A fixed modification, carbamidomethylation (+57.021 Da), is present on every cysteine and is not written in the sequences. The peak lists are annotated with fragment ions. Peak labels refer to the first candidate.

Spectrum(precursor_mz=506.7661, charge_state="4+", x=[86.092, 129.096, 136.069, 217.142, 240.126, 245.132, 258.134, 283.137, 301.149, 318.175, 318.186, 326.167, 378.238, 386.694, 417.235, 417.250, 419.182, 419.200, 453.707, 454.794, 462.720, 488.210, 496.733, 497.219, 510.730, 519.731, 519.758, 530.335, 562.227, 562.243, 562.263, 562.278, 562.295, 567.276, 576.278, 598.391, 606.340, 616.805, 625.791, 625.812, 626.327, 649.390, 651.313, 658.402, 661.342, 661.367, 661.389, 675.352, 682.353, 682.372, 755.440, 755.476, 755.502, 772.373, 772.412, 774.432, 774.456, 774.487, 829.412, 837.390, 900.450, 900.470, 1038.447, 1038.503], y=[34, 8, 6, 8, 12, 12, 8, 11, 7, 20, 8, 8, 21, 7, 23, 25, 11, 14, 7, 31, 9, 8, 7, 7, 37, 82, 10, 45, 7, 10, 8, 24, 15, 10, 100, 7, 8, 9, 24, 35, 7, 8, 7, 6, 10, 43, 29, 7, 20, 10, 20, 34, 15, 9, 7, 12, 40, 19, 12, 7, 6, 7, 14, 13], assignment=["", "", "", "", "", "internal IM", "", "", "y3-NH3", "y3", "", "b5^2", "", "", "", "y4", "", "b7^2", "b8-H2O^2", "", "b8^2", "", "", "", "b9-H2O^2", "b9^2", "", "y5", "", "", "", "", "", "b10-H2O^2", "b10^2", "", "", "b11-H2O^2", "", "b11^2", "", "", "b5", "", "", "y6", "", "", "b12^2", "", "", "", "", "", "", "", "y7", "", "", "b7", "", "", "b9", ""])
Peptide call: ELRDHADSNIVIMLVGNK
Reliability: 99%
Other possibilities: none found
Mods: none | Formula: C86H146N26O28S | Calculated monoisotopic mass: 2023.0521 Da | Explained intensity: 50% | Cleavages seen: 10 of 17 | Order not shown by the fragments: E1-H5, A6-D7, G16-K18

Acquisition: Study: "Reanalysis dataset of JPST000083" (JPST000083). Species: Homo sapiens. Deep proteome profiling of a human induced pluripotent stem cell line by single-shot LC-MS/MS on a two-meter monolithic silica C18 capillary column without prefractionation. there are no experimental groups. The sample: strain: 414C2 induced pluripotent stem cell line; material: cells. Digested with trypsin. Instrument: TripleTOF 5600.